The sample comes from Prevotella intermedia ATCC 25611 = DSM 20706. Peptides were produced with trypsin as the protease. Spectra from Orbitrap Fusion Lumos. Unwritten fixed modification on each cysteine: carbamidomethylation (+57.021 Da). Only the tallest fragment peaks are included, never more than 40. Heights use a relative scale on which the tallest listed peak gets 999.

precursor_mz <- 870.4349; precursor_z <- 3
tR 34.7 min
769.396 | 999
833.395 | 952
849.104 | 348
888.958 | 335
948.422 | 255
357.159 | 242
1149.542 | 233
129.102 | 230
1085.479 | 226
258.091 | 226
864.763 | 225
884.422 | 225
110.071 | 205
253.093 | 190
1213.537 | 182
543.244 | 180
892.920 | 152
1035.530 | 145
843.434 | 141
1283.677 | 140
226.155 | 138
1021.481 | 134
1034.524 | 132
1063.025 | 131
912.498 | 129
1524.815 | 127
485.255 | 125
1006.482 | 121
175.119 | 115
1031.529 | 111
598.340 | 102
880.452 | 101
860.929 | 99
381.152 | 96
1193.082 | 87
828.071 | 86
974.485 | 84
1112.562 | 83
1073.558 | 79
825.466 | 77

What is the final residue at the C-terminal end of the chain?
Arginine, R.

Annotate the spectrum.
769.396 = y7-CH4SO, 833.395 = y7, 849.104 = prec-CH4SO(3+), 888.958 = b17(2+), 948.422 = y8, 357.159 = internal PCV, 1149.542 = y11-CH4SO, 1085.479 = y9, 258.091 = internal PC, 864.763 = prec-NH3(3+), 884.422 = y8-CH4SO, 110.071 = imm. H, 253.093 = internal HD, 1213.537 = y11, 543.244 = y9(2+), 892.920 = y17(2+), 1283.677 = b12, 226.155 = b2, 1021.481 = y9-CH4SO, 1063.025 = y20(2+), 912.498 = b8, 1524.815 = b15, 485.255 = b4, 1006.482 = y19(2+), 175.119 = y1, 598.340 = b5, 880.452 = b17-NH3(2+), 381.152 = internal GAHD, 974.485 = y19-CH4SO(2+), 1112.562 = y21(2+), 825.466 = b7

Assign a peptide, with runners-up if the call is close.
1. KPCVINLSLGSNLGAHDPNSVM[Oxidation]NR [0.99]

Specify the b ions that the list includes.
b2, b4, b5, b7, b8, b12, b15 and b17.

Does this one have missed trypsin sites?
None were missed.

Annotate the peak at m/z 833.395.
Ion: y7. m/z: 833.395. Corresponds to the last 7 residues (PNSVMNR), charge 1+.